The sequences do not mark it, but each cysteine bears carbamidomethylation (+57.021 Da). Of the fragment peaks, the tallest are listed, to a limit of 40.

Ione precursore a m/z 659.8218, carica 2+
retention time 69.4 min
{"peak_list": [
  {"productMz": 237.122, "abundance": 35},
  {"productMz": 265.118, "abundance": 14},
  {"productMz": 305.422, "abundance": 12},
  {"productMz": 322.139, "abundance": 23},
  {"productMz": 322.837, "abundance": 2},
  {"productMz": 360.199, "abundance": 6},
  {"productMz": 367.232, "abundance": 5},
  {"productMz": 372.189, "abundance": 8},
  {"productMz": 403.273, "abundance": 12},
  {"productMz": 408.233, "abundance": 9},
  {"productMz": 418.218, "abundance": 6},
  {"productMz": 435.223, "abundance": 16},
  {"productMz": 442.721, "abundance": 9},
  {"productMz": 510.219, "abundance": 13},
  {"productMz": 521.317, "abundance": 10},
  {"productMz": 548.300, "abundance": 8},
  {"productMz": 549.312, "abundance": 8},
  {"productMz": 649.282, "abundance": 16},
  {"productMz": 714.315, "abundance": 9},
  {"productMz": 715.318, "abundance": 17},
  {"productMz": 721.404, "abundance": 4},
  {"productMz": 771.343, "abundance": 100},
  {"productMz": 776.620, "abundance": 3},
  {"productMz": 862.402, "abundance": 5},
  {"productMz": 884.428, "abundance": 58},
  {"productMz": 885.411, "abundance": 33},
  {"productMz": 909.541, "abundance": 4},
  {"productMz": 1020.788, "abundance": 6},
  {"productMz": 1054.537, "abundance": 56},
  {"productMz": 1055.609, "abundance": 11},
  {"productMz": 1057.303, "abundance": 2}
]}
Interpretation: TYGILGGFDYGR
Conf.: 85%
Also possible: none found
Modifications: none; Theoretical neutral mass: 1317.6354 Da; Explained intensity: 63%; Bonds covered: 5 of 11; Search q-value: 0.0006; Precursor neutral mass: 1317.629 Da; Termini: one end was not made by the enzyme; Order not fixed by the main ion series: T1-Y2, G7-R12
Explained peaks: y6 = 714.315, y7 = 771.343, y8 = 884.428, y8^2 = 442.721, y10 = 1054.537, b2 = 265.118, b3 = 322.139, b4 = 435.223, b5 = 548.300, a2 = 237.122

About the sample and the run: The sample was obtained from Flavobacterium johnsoniae. enzyme=trypsin. The mass spectrometer used for acquisition was timsTOF Pro.